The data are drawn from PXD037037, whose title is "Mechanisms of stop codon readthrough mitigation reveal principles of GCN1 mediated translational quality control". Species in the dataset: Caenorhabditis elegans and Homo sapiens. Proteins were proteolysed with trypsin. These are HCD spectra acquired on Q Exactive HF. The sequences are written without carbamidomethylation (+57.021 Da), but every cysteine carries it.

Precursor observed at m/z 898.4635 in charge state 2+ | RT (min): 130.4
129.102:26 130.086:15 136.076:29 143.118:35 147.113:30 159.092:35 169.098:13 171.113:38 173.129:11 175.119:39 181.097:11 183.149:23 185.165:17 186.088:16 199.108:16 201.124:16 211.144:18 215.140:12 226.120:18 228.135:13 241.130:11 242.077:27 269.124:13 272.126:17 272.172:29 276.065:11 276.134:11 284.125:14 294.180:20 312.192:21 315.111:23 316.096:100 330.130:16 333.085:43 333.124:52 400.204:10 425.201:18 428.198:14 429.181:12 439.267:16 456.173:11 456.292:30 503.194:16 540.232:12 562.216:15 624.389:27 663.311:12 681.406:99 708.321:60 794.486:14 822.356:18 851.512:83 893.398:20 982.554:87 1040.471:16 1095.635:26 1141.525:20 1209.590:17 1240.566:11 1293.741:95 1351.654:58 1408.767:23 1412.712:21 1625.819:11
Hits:
1) AVGCDPTIMGIGPAPAIR | confident
Modified residues: only the fixed ones; Theoretical neutral mass: 1794.9121 Da; Error: +0.2 ppm; Matched intensity: 44%; Bonds covered: 12 of 17; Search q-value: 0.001; Order not fixed by the main ion series: A1-V2, P6-T7, P13-A14, P15-I17
Explained peaks:
| m/z | ion |
|---|---|
| 143.118 | a2 |
| 171.113 | b2 |
| 175.119 | y1 |
| 226.120 | internal GPA |
| 228.135 | b3 |
| 294.180 | internal PTI-H2O |
| 312.192 | internal PTI |
| 333.085 | internal GCD |
| 439.267 | y4-NH3 |
| 456.292 | y4 |
| 503.194 | b5 |
| 624.389 | y6 |
| 681.406 | y7 |
| 794.486 | y8 |
| 851.512 | y9 |
| 982.554 | y10 |
| 1095.635 | y11 |
| 1293.741 | y13 |
| 1408.767 | y14 |
| 1625.819 | y16 |